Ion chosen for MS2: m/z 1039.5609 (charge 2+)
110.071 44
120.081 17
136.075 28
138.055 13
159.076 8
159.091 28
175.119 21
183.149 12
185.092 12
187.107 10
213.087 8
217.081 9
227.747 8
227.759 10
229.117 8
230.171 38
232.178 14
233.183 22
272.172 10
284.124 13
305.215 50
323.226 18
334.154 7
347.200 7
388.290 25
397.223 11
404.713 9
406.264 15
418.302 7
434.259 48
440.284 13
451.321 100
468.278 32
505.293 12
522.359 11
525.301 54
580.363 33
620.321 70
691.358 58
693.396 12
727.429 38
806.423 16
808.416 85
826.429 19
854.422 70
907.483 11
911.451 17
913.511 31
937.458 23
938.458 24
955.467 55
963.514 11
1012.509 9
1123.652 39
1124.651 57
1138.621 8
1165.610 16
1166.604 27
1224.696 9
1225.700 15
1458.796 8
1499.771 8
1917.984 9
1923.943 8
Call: [TMTpro]-EADAYTPLWFEK[TMTpro] (0.99)
Modified residues: a TMTpro tag on the N-terminus and a TMTpro tag on K12
Theoretical neutral mass: 2077.1017 Da
Precursor error: +2.6 ppm
Matched intensity: 53%
Backbone bonds with an ion: 10 of 11
Residues the ladder does not order: P7-L8
Matched peaks:
110.071 44 unassigned
120.081 17 immonium F
136.075 28 immonium Y
138.055 13 unassigned
159.076 8 unassigned
159.091 28 immonium W
175.119 21 unassigned
183.149 12 unassigned
185.092 12 unassigned
187.107 10 unassigned
213.087 8 unassigned
217.081 9 unassigned
227.747 8 unassigned
227.759 10 unassigned
229.117 8 unassigned
230.171 38 unassigned
232.178 14 unassigned
233.183 22 unassigned
272.172 10 unassigned
284.124 13 unassigned
305.215 50 intact tag
323.226 18 unassigned
334.154 7 int(WF)
347.200 7 unassigned
388.290 25 unassigned
397.223 11 int(PLW)
404.713 9 unassigned
406.264 15 a1+
418.302 7 unassigned
434.259 48 b1+
440.284 13 unassigned
451.321 100 y1+
468.278 32 unassigned
505.293 12 b2+
522.359 11 unassigned
525.301 54 unassigned
580.363 33 y2+
620.321 70 b3+
691.358 58 b4+
693.396 12 unassigned
727.429 38 y3+
806.423 16 unassigned
808.416 85 unassigned
826.429 19 a5+
854.422 70 b5+
907.483 11 unassigned
911.451 17 unassigned
913.511 31 y4+
937.458 23 b6-H2O+
938.458 24 b6-H2O+ isotope
955.467 55 b6+
963.514 11 unassigned
1012.509 9 unassigned
1123.652 39 y6+
1124.651 57 unassigned
1138.621 8 unassigned
1165.610 16 b8+
1166.604 27 unassigned
1224.696 9 y7+
1225.700 15 unassigned
1458.796 8 y9+
1499.771 8 unassigned
1917.984 9 unassigned
1923.943 8 unassigned

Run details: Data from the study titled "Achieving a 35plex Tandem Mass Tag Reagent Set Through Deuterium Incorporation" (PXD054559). This one is from Homo sapiens. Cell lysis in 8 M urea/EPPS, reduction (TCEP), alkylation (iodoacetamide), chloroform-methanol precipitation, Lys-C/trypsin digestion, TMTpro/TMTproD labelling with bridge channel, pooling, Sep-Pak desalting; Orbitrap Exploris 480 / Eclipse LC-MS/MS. Sample details: material: cells. enzyme=trypsin. The spectra were recorded with HCD fragmentation.